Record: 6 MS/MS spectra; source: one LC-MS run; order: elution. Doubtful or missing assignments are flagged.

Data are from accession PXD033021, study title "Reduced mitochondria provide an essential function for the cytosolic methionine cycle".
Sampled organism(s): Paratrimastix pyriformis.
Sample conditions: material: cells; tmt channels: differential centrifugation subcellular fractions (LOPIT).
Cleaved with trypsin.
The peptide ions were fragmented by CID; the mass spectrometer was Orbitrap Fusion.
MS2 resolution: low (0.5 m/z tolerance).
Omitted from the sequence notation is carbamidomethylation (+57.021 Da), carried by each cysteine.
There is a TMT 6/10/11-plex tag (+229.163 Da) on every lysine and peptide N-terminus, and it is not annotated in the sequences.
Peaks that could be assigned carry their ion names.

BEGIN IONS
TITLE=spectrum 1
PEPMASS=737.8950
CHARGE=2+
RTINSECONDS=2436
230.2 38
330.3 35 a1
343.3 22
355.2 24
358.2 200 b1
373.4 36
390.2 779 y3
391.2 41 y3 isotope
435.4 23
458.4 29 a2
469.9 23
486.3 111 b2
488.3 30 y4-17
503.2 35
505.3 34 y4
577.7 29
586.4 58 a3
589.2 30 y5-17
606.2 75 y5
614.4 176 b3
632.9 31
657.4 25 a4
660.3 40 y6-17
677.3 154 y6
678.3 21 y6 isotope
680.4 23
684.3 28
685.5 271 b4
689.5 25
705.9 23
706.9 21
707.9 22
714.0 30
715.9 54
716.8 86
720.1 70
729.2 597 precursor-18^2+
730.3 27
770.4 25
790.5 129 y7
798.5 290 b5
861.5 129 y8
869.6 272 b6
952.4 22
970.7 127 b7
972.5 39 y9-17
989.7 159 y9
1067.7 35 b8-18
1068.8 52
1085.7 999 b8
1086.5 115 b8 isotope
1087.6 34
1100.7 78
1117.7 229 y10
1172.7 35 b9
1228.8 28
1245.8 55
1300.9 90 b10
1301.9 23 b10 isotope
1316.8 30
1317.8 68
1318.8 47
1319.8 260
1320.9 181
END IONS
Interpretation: QQQALATDSQR
Probability: 0.99
Precursor error: +1.1 ppm | Explained intensity: 78% | Organism: Paratrimastix pyriformis

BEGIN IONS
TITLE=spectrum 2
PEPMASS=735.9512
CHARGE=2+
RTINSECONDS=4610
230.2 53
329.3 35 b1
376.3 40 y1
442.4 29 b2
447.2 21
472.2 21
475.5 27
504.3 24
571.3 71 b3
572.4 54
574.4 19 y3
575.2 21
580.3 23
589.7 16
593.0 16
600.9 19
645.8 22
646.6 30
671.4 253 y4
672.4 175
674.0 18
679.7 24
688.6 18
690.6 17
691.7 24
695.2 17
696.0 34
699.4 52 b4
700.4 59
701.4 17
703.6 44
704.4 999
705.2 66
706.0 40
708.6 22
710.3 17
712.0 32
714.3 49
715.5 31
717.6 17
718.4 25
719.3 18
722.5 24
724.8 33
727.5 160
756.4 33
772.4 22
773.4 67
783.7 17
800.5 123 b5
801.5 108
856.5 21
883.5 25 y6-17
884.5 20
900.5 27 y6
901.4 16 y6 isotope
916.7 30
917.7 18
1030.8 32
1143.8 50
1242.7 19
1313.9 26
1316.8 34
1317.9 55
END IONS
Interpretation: VLEQTPPTK
Probability: 0.99
Precursor error: +1.3 ppm | Explained intensity: 19% | Organism: Paratrimastix pyriformis

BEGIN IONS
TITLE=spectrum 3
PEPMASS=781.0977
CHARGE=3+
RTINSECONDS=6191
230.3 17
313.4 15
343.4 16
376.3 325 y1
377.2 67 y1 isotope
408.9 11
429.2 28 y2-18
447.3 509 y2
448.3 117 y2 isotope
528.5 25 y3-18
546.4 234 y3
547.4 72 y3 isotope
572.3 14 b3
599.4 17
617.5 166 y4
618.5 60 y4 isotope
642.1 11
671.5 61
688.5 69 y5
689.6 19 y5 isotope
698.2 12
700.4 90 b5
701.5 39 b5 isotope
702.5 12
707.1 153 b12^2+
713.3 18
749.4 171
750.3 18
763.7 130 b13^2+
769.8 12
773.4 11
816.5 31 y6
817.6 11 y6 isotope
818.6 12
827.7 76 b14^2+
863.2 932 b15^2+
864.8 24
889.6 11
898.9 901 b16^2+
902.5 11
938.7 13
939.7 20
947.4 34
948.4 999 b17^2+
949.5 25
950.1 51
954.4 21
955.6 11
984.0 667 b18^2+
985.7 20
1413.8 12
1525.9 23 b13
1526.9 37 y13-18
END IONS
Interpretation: ITQGAPDGDQEALQAAVAK
Probability: 0.99
Precursor error: +0.9 ppm | Explained intensity: 90%

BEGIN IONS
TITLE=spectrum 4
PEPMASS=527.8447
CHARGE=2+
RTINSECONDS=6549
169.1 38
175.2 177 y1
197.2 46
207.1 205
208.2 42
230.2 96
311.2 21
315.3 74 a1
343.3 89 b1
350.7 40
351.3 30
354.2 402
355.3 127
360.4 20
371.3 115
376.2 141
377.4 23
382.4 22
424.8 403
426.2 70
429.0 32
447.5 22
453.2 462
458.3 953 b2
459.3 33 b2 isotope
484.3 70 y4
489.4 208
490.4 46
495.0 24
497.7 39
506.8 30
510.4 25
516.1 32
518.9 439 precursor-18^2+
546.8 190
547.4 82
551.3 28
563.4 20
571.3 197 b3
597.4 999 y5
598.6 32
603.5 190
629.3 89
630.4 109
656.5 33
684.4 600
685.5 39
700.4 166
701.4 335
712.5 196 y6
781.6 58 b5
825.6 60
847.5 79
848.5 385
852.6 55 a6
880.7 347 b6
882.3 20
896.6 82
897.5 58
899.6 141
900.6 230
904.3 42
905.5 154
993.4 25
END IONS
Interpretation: LDIPLVR
Probability: 0.60
Alternative assignments: LDILPVR [0.35]
The order of two neighbouring residues is in doubt.

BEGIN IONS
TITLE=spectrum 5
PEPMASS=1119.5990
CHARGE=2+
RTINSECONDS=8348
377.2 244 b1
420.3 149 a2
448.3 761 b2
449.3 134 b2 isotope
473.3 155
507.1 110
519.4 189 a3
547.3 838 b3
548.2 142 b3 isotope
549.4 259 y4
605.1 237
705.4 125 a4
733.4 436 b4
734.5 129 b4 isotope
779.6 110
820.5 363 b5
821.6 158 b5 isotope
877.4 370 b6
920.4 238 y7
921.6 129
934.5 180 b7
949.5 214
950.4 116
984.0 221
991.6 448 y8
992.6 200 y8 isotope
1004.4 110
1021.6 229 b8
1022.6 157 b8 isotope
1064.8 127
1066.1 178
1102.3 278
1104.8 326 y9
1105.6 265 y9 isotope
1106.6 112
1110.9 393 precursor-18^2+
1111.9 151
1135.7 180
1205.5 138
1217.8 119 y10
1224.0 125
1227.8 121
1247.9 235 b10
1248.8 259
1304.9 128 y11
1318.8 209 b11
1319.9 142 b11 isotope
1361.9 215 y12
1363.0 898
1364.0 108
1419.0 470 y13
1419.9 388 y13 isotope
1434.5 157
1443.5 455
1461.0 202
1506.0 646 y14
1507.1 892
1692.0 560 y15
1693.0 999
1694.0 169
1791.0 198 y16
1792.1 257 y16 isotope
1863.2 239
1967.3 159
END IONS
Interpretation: FAVWSGGSILANQEQFVR
Probability: 0.99
Precursor error: +1.7 ppm | Explained intensity: 58% | Organism: Paratrimastix pyriformis

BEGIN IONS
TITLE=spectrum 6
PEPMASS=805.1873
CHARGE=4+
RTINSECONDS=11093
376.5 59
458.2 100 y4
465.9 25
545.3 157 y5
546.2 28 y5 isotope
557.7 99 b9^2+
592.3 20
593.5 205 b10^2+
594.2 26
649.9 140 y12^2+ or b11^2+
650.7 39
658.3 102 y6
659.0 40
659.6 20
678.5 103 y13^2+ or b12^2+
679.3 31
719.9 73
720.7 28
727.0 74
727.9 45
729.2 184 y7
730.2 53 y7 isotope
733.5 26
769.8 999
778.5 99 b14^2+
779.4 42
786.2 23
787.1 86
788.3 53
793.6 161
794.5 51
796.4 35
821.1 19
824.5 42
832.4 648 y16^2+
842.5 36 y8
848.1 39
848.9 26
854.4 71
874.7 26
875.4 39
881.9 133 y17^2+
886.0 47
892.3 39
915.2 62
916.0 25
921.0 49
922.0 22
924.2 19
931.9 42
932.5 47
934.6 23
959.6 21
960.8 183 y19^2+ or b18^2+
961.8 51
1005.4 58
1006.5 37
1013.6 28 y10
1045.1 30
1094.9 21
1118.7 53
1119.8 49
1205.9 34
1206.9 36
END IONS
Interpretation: ASPMENALAAIGTVPLPGWVNGLAISPDAR
Probability: 0.90
Precursor error: +1.0 ppm | Explained intensity: 43% | Organism: Paratrimastix pyriformis